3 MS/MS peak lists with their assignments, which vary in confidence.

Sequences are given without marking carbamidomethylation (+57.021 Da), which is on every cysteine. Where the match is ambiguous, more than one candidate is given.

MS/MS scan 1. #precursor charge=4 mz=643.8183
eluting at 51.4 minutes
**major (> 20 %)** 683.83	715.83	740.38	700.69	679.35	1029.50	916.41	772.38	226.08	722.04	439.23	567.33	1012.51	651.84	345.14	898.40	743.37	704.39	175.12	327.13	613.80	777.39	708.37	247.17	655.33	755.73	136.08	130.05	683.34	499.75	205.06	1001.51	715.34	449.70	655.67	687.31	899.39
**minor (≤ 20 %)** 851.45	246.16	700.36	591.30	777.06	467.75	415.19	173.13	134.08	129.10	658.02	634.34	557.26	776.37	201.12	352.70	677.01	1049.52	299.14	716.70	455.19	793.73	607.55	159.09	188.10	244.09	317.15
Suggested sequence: [Acetyl]-SNTQAERSIIGM[Oxidation]IDM[Oxidation]FHKYTR
Reliability: near certain, 99%
Precursor error: +9.0 ppm
Bonds covered: 18 of 20
Assignments: 130.05 b1; 136.08 imm(Y); 173.13 internal-SI-CO; 175.12 y1; 201.12 internal-SI; 205.06 internal-GM[Oxidation]; 226.08 b2-H2O; 244.09 b2; 317.15 a3; 327.13 b3-H2O; 345.14 b3; 352.70 y5++; 415.19 b7++; 439.23 y3; 449.70 b8-H2O++; 455.19 b4-H2O; 467.75 y7-CH4SO++; 499.75 y7++; 557.26 y8++; 567.33 y4; 591.30 b11-H2O++; 613.80 y9++; 655.33 y10-CH4SO++; 677.01 y16+++; 683.83 y11-CH4SO++; 687.31 y10++; 700.69 y17+++; 704.39 y5; 715.83 y11++; 740.38 y12-CH4SO++; 743.37 y18+++; 772.38 y12++; 777.06 y19+++; 777.39 y19+++ 13C; 851.45 y6; 898.40 b8-H2O; 899.39 b8-NH3; 916.41 b8; 1001.51 a9; 1029.50 b9; 1049.52 y8-CH4SO

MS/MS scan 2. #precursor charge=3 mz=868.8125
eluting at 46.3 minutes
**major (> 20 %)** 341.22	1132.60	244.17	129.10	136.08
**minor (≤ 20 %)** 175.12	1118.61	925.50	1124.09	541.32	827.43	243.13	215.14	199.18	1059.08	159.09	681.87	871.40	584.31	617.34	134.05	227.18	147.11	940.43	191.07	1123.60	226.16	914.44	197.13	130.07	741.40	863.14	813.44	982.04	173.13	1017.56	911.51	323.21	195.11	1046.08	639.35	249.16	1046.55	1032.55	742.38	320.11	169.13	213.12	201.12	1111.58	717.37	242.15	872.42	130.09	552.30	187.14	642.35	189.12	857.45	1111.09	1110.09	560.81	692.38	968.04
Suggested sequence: RLRDKQWHLEGSFPVLATEPPK
Reliability: near certain, 99%
Precursor error: +7.1 ppm
Bonds covered: 10 of 21
Assignments: 129.10 y1-H2O; 130.09 y1-NH3; 147.11 y1; 159.09 imm(W); 169.13 internal-PV-CO; 195.11 internal-PP; 197.13 internal-PV; 215.14 internal-LE-CO; 226.16 y2-H2O; 243.13 internal-LE; 244.17 y2; 323.21 y3-H2O; 341.22 y3; 541.32 b4; 552.30 b8-NH3++; 560.81 b8++; 642.35 y6; 681.87 b10++; 827.43 b13++; 863.14 precursor-NH3+++; 925.50 b15++; 982.04 b16++; 1017.56 b17++; 1032.55 y18++; 1059.08 b18-H2O++; 1123.60 b19-H2O++; 1124.09 b19-NH3++; 1132.60 b19++

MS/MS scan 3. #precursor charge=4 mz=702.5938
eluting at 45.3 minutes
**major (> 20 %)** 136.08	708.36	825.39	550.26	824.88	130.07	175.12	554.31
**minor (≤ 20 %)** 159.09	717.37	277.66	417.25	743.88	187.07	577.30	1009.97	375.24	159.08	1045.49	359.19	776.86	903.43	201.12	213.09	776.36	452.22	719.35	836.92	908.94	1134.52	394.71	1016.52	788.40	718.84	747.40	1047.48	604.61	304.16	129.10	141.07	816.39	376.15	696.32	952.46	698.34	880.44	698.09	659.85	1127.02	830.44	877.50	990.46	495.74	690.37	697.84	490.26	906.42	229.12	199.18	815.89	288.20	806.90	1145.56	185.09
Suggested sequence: not identified

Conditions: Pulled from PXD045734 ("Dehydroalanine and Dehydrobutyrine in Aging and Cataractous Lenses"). The specimen is from Homo sapiens. The proteins were cleaved with trypsin. Fragmentation: HCD; instrument: Q Exactive.